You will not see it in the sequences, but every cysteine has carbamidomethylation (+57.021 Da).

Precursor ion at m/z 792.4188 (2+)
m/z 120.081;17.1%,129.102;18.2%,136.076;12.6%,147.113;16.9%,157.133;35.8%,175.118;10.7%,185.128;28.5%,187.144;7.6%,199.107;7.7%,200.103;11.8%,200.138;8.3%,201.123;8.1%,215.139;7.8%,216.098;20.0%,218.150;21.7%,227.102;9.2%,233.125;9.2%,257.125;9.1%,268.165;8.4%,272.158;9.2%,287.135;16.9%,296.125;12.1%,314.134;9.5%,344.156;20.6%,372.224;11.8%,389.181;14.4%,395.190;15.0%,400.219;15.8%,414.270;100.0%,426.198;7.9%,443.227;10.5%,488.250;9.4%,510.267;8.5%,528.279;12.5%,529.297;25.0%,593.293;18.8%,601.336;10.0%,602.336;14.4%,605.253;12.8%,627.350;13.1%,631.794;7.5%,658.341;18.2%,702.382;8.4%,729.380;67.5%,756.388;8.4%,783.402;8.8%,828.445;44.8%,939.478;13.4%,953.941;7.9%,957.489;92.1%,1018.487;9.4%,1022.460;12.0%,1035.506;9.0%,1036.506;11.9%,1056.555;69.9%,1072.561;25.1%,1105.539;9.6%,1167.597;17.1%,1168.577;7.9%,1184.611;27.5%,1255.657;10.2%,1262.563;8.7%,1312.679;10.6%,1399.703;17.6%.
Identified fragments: 129.10: y1-H2O+ | 147.11: y1+ | 157.13: a2+ | 185.13: b2+ | 200.10: internal AQ | 200.14: y2-H2O+ | 201.12: y2-NH3+ | 216.10: internal SGA | 218.15: y2+ | 257.13: internal GAQ | 268.17: internal PVA | 272.16: b3+ | 344.16: internal SGAQ | 372.22: a5+ | 400.22: b5+ | 414.27: y4+ | 510.27: b6-H2O+ | 528.28: b6+ | 529.30: y5+ | 627.35: b7+ | 658.34: y6+ | 729.38: y7+ | 756.39: b8+ | 828.45: y8+ | 939.48: y9-H2O+ | 957.49: y9+ | 1056.56: y10+ | 1167.60: y11-NH3+ | 1184.61: y11+ | 1255.66: y12+ | 1312.68: y13+ | 1399.70: y14+
Plausible peptides:
#1 ALSGAQVEVAEDPVAK: very strong
Molecular formula: C68H114N18O25
Calculated monoisotopic mass: 1582.8203 Da
Intensity explained: 69%
Cleavages seen: 13 of 15
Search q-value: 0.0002
Residues whose order the peaks leave open: A1-L2, P13-V14

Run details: The proteins underwent trypsin digestion. Fragmentation used: HCD.